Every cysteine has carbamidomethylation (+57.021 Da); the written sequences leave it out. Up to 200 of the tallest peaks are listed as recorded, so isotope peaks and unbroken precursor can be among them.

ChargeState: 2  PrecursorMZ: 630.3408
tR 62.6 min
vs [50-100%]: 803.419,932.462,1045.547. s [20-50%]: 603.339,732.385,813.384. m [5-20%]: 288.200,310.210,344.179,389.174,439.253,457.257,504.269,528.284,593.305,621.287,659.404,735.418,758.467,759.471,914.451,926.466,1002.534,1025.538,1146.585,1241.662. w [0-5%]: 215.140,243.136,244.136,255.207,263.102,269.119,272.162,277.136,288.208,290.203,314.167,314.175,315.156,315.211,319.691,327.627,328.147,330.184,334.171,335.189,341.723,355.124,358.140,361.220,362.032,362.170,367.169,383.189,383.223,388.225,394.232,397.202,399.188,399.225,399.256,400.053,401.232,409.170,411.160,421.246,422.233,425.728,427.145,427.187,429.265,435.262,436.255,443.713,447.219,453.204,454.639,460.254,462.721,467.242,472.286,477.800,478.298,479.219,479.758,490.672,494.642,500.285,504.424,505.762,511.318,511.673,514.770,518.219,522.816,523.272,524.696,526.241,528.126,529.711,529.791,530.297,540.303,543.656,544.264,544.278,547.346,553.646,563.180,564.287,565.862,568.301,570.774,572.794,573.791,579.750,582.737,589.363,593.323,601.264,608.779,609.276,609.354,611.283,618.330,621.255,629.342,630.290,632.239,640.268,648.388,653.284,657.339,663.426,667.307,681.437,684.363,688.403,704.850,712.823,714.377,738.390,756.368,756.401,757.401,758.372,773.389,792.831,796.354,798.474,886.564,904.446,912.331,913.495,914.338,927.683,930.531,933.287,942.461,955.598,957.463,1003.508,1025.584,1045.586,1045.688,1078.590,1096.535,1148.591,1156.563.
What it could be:
1. LTLEAEVSELR | secure, 99%
Mods: none; Formula: C54H94N14O20; Calculated monoisotopic mass: 1258.6769 Da; Precursor mass error: -7.8 ppm; Intensity explained: 51%; Cleavages seen: 8 of 10; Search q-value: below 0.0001; From protein: Myosin heavy chain 14 (MYH14, A0AAA9S4Q7); Residues: 1339-1349; Species: Bos taurus; Observed mass: 1258.667 Da; Order taken from the database: S8-E9, L10-R11
Ions assigned: {"215.140": "b(2)", "288.200": "y(2)", "310.210": "b(3)-H2O", "314.167": "internal LEA", "344.179": "internal TLE", "399.225": "y(3)-H2O", "429.265": "a(4)", "439.253": "b(4)-H2O", "457.257": "b(4)", "504.269": "y(4)", "514.770": "y(9)-NH3++", "523.272": "y(9)++", "573.791": "y(10)++", "603.339": "y(5)", "629.342": "a(6)", "657.339": "b(6)", "714.377": "y(6)-H2O", "732.385": "y(6)", "738.390": "b(7)-H2O", "756.401": "b(7)", "757.401": "b(7) 13C", "803.419": "y(7)", "914.451": "y(8)-H2O", "932.462": "y(8)", "1045.547": "y(9)", "1146.585": "y(10)"}

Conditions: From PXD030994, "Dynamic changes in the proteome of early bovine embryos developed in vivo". Taxonomy: Bos taurus. The sample: strain: Holstein (donor dams); material: pooled embryos; setting: developed in vivo; time: 8-12 cell stage. Peptides were generated by digestion with trypsin. The instrument in this experiment was timsTOF Pro.